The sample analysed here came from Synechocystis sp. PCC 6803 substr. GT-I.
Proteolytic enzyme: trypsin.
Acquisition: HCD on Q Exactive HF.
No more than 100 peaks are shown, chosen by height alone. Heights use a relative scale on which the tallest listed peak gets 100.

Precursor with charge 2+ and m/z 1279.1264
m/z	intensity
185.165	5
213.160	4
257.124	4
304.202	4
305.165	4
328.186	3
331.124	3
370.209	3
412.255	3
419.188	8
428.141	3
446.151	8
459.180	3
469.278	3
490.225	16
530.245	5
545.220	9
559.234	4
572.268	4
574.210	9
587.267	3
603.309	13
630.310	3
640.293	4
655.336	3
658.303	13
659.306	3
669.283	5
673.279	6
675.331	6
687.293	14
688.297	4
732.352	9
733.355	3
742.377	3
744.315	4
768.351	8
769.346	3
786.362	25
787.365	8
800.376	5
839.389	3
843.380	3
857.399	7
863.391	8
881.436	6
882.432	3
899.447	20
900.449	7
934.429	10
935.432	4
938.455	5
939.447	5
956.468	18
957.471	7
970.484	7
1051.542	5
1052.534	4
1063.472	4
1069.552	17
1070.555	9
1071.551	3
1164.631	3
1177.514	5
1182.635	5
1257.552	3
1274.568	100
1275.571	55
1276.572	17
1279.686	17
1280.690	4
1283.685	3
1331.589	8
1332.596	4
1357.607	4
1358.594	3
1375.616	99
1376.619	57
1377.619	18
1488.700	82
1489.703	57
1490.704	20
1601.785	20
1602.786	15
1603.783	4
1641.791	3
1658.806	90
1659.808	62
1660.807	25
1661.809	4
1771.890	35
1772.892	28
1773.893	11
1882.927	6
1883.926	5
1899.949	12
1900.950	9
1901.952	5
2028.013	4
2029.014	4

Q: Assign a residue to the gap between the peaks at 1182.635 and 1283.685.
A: Observed 101.050, residue mass 101.048, matched to threonine (T).

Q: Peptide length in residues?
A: Number of residues: 24.

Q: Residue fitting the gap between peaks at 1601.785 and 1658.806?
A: Gap 57.021: glycine (G), residue mass 57.021.

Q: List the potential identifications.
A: VIDSDGAQLGIITPNEAMEIADER
Reliability: secure, 99%

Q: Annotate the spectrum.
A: 419.188 (y3), 490.225 (y4), 603.309 (y5), 732.352 (y6), 863.391 (y7), 934.429 (y8), 1063.472 (y9), 1177.514 (y10), 1274.568 (y11), 1375.616 (y12), 1488.700 (y13), 1601.785 (y14), 1658.806 (y15), 1771.890 (y16), 1899.949 (y17), 2028.013 (y19), 213.160 (b2), 328.186 (b3), 530.245 (b5), 587.267 (b6), 658.303 (b7), 786.362 (b8), 899.447 (b9), 956.468 (b10), 1069.552 (b11), 1182.635 (b12), 1283.685 (b13), 1257.552 (y11-NH3), 1357.607 (y12-H2O), 1358.594 (y12-NH3), 1641.791 (y15-NH3), 1882.927 (y17-NH3), 640.293 (b7-H2O), 768.351 (b8-H2O), 881.436 (b9-H2O), 938.455 (b10-H2O), 1051.542 (b11-H2O), 1164.631 (b12-H2O), 185.165 (a2), 630.310 (a7), 257.124 (internal GAQ), 331.124 (internal SDGA), 370.209 (internal GAQL), 412.255 (internal QLGI), 659.306 (b7 M+1), 733.355 (y6 M+1), 787.365 (b8 M+1), 882.432 (b9-H2O M+1), 900.449 (b9 M+1), 935.432 (y8 M+1), 957.471 (b10 M+1), 1070.555 (b11 M+1), 1071.551 (b11 M+2), 1275.571 (y11 M+1), 1276.572 (y11 M+2), 1376.619 (y12 M+1), 1377.619 (y12 M+2), 1489.703 (y13 M+1), 1490.704 (y13 M+2), 1602.786 (y14 M+1), 1603.783 (y14 M+2), 1659.808 (y15 M+1), 1660.807 (y15 M+2), 1661.809 (y15 M+3), 1772.892 (y16 M+1), 1773.893 (y16 M+2), 1883.926 (y17-NH3 M+1), 1900.950 (y17 M+1), 1901.952 (y17 M+2), 2029.014 (y19 M+1)

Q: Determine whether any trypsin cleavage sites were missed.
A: There are none.